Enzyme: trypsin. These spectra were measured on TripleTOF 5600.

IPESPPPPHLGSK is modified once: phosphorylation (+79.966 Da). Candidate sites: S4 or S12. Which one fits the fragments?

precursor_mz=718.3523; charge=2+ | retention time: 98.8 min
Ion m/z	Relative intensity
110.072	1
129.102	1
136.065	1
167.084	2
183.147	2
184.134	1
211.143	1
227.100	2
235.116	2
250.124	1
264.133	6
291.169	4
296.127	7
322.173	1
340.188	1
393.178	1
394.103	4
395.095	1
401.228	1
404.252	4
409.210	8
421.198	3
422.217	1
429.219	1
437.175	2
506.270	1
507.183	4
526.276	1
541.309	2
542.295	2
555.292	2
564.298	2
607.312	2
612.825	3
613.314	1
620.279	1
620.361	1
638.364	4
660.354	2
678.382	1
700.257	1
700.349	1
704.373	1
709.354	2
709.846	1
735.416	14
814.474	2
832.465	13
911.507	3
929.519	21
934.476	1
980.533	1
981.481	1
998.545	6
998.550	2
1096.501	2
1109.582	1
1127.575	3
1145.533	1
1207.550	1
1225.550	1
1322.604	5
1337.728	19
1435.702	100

The evidence from y7 at 735.416, y8 at 832.465 and y9 at 929.519 fits S4 and not S12. IPES[+79.9663]PPPPHLGSK, with S4 as the site.

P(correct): 0.99
Ions assigned:
110.07 → Imm-H
129.10 → y1-H2O
183.15 → a2
211.14 → b2
291.17 → y3
322.17 → b3-H2O
340.19 → b3
394.10 → internal PES[+79.9663]
404.25 → y4
409.21 → b4-H3PO4
506.27 → b5-H3PO4
507.18 → b4
526.28 → internal PPPPH
541.31 → y5
564.30 → y11-H3PO4²⁺
612.83 → y12-H3PO4²⁺
620.36 → y6-H2O
638.36 → y6
709.35 → precursor-H2O²⁺
709.85 → precursor-NH3²⁺
735.42 → y7
832.47 → y8
911.51 → y9-H2O
929.52 → y9
934.48 → b9-H3PO4
998.55 → y10-H3PO4
1096.50 → y10
1127.58 → y11-H3PO4
1145.53 → b10
1207.55 → y11-H2O
1225.55 → y11
1322.60 → y12
1435.70 → precursor